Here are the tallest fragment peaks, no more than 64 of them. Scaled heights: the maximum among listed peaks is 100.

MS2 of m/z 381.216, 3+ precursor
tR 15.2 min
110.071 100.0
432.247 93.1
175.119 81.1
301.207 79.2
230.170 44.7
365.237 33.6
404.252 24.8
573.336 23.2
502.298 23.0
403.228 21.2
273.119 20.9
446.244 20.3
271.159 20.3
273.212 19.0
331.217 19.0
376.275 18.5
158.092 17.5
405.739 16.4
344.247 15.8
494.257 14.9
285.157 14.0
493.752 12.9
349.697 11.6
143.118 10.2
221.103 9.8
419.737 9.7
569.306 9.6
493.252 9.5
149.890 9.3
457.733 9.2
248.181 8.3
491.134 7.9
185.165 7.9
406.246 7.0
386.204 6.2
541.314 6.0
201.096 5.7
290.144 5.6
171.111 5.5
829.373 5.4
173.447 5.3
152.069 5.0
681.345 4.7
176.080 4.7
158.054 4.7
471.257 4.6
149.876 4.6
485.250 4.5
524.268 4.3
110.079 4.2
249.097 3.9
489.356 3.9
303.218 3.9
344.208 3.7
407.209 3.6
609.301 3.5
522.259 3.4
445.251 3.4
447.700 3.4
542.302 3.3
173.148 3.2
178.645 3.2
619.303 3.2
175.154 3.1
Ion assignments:
175.119,y1 +R
290.144,y2 +D
403.228,y3 +I
502.298,y4 +V
573.336,y5 +A
301.207,b1 +[+229.1629]-A
432.247,b2 +M
569.306,b3 +H
285.157,b3++
158.092,y1-NH3
273.119,y2-NH3
386.204,y3-NH3
273.212,a1
404.252,a2
541.314,a3
143.118,internal AV-CO
171.111,internal AV
110.071,imm(H)
230.170,intact tag
Possible sequences:
- [+229.1629]-AMHAVIDR, 99%
Intensity explained: 62%
Cleavages seen: 7 of 7
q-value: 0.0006
Protein: Ribulose bisphosphate carboxylase large chain (rbcL, O03042)
Protein positions: 296-303
Protein's organism: Arabidopsis thaliana
Neutral mass: 1140.626 Da
Residues the ladder does not order: none

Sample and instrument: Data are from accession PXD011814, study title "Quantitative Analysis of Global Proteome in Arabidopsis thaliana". Taxonomy: Arabidopsis thaliana. Experimental condition: material: seedling. Digestion: trypsin. Precursors were fragmented using HCD; instrument: Q Exactive.